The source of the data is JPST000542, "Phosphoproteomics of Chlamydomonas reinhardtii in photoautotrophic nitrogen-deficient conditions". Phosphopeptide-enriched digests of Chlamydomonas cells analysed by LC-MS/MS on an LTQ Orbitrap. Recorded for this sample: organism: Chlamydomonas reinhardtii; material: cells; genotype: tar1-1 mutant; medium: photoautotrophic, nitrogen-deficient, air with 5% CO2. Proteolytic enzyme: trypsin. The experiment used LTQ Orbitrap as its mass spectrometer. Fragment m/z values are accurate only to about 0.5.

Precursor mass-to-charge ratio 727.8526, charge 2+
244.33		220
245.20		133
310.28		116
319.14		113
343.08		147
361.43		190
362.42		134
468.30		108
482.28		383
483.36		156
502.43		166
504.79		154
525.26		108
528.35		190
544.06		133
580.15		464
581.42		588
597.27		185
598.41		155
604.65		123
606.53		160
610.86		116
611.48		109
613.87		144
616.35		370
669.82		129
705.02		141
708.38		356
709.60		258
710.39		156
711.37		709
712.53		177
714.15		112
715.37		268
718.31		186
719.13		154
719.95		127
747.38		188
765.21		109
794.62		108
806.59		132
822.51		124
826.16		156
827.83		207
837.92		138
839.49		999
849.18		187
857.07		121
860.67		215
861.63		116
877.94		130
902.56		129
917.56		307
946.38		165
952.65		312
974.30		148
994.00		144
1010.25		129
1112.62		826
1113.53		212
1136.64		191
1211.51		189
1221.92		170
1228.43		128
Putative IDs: {"DQVC[Carbamidomethyl]LIPFYGDK": 0.99}
PTMs: carbamidomethylation on C4; Share of listed intensity explained: 36%; Residues the ladder does not order: D1-Q2, I6-F8, G10-K12
Peaks accounted for:
244.33		220 unknown
245.20		133 unknown
310.28		116 unknown
319.14		113 y3
343.08		147 b3
361.43		190 unknown
362.42		134 unknown
468.30		108 unknown
482.28		383 y4
483.36		156 y4 13C
502.43		166 unknown
504.79		154 unknown
525.26		108 unknown
528.35		190 unknown
544.06		133 unknown
580.15		464 unknown
581.42		588 unknown
597.27		185 unknown
598.41		155 unknown
604.65		123 unknown
606.53		160 y10^2
610.86		116 unknown
611.48		109 unknown
613.87		144 unknown
616.35		370 b5
669.82		129 unknown
705.02		141 unknown
708.38		356 unknown
709.60		258 unknown
710.39		156 unknown
711.37		709 b6-H2O
712.53		177 b6-H2O 13C
714.15		112 unknown
715.37		268 unknown
718.31		186 unknown
719.13		154 unknown
719.95		127 unknown
747.38		188 unknown
765.21		109 unknown
794.62		108 unknown
806.59		132 unknown
822.51		124 y7-NH3
826.16		156 unknown
827.83		207 unknown
837.92		138 unknown
839.49		999 y7
849.18		187 unknown
857.07		121 unknown
860.67		215 unknown
861.63		116 unknown
877.94		130 unknown
902.56		129 unknown
917.56		307 unknown
946.38		165 unknown
952.65		312 y8
974.30		148 unknown
994.00		144 unknown
1010.25		129 unknown
1112.62		826 y9
1113.53		212 y9 13C
1136.64		191 b9
1211.51		189 unknown
1221.92		170 unknown
1228.43		128 unknown